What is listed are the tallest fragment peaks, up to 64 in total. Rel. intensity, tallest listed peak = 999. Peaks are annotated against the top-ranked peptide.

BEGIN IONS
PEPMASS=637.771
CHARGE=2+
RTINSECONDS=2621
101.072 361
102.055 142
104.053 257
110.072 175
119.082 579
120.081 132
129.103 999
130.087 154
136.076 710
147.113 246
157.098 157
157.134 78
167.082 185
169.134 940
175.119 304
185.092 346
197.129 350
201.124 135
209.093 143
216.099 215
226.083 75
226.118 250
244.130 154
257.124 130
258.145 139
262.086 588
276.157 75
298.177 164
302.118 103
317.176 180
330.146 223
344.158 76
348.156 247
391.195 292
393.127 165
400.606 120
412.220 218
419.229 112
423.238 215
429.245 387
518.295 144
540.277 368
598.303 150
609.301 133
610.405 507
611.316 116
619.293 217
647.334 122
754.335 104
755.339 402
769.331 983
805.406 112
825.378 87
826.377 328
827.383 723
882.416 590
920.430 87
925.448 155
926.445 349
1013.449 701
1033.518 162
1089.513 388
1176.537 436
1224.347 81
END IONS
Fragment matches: y6 (769.331) | y8 (1013.449) | y7 (882.416) | b2 (262.086) | y1 (175.119) | Imm-M (104.053) | y3 (423.238) | b3 (393.127) | y5 (609.301) | Imm-F (120.081)
Best candidate: TC(cam)MIC(cam)ADTFR [0.99]
Theoretical neutral mass: 1273.5253 Da; Intensity explained: 23%; Organism: Schistosoma mansoni; Order taken from the database: T1-C2, A6-D7, T8-F9

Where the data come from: Sample origin: Schistosoma mansoni. Experimental condition: material: esophageal fragment; time: adult, 45 days after mouse infection. Digestion was done with trypsin.